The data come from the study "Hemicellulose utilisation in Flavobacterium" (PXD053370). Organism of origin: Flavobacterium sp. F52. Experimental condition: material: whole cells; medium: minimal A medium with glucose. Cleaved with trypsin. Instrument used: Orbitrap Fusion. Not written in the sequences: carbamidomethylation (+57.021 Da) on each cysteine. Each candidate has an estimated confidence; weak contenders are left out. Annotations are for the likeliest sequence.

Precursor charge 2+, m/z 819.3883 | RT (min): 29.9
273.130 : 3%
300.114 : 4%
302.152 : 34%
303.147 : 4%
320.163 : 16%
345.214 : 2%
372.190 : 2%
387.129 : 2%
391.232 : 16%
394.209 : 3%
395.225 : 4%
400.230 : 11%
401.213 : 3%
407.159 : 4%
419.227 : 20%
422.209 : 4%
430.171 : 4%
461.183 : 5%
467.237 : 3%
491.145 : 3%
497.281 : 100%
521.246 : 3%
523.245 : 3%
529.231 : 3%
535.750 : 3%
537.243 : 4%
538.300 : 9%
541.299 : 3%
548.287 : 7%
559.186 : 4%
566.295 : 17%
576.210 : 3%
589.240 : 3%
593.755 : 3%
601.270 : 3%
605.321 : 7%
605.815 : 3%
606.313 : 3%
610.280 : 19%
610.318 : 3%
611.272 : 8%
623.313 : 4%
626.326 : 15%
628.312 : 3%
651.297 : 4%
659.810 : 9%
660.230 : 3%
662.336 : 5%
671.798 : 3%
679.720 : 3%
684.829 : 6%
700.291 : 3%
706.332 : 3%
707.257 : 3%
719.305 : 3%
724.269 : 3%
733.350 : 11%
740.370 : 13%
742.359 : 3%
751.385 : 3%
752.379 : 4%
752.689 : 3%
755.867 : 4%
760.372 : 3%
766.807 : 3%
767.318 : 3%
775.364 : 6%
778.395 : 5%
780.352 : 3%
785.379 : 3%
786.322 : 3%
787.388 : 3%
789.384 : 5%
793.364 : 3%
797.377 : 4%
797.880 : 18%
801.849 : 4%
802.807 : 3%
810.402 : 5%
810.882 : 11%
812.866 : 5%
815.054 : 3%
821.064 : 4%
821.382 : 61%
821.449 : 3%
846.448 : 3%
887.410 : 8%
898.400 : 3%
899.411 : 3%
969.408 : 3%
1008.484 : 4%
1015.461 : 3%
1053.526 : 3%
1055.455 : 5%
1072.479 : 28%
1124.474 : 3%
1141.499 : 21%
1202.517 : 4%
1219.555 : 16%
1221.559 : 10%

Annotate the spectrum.
- y4, 400.230
- y5, 497.281
- y6, 626.326
- y7, 740.370
- y8, 887.410
- y9, 1015.461
- y10, 1072.479
- y11, 1219.555
- y11(2+), 610.280
- y12(2+), 659.810
- y13(2+), 733.350
- b3, 320.163
- b4, 419.227
- b5, 566.295
- b6, 623.313
- b7, 751.385
- b8, 898.400
- b10, 1141.499
- y10-64, 1008.484
- y10-17, 1055.455
- y11-17, 1202.517
- y11-18(2+), 601.270
- y12-17(2+), 651.297
- y14-17(2+), 775.364
- b3-18, 302.152
- b4-18, 401.213
- b5-18, 548.287
- b10-17, 1124.474
- a4, 391.232
- a5, 538.300
- parent-64(2+), 787.388
- parent-17(2+), 810.882
- internal-FVF, 394.209

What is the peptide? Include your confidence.
- ATFVFGQM[Oxidation]NEPPGAR (99%)

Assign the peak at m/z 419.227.
The peak at m/z 419.227 is the ion b4, which here means the first 4 residues (ATFV), charge 1+.

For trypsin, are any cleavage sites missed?
No, none.

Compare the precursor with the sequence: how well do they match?
From the calculated m/z, 819.3907, an error of -2.9 ppm follows.

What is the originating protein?
ATP synthase subunit beta (atpD, A0AA94F4H5, Flavobacterium columnare), residues 237 to 251; number of other genes with the same peptide: 1.